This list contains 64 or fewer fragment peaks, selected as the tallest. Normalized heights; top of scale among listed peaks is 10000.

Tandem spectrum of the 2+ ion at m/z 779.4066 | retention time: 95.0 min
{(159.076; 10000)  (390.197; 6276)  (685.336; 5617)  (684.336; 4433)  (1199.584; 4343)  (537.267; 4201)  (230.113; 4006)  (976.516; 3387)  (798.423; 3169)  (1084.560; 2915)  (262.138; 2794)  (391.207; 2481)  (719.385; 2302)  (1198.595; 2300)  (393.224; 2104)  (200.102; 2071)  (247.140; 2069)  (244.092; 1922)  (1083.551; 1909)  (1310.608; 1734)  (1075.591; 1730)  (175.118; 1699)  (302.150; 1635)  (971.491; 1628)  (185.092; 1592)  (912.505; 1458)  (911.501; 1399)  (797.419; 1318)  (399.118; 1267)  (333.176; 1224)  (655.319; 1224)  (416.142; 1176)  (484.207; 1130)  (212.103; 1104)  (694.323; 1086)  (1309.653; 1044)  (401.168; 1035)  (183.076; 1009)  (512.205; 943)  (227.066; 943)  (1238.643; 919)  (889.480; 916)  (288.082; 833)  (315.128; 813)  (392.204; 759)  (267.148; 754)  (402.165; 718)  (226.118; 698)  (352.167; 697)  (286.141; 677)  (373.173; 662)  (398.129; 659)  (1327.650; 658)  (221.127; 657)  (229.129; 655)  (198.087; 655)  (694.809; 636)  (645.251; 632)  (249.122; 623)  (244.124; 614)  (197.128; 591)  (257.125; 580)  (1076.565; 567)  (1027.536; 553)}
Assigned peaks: 175.118 y1, 719.385 y6, 889.480 y8, 976.516 y9, 1075.591 y10, 1238.643 y11, 249.122 b2, 229.129 y2-NH3, 302.150 b3-H2O, 221.127 a2
Leading candidate: FTAYVSGLPNYVAR (confidence 90%)
Modifications: none; Chemical formula: C73H108N18O20; Calculated monoisotopic mass: 1556.7987 Da; Error: -0.1 ppm; Intensity explained: 13%; Cleavages seen: 7 of 13; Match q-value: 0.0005; Source protein: ATP phosphoribosyltransferase regulatory subunit (hisZ, Q1LLK0); Location: 274-287; Species: Cupriavidus metallidurans; Measured neutral mass: 1556.799 Da; Termini: one end was not made by the enzyme

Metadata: Organism(s): Cupriavidus metallidurans CH34. Sample details: medium: Tris-buffered mineral salt medium with sodium gluconate. Proteolysis: trypsin. Spectra were recorded on Orbitrap Exploris 480 using HCD fragmentation.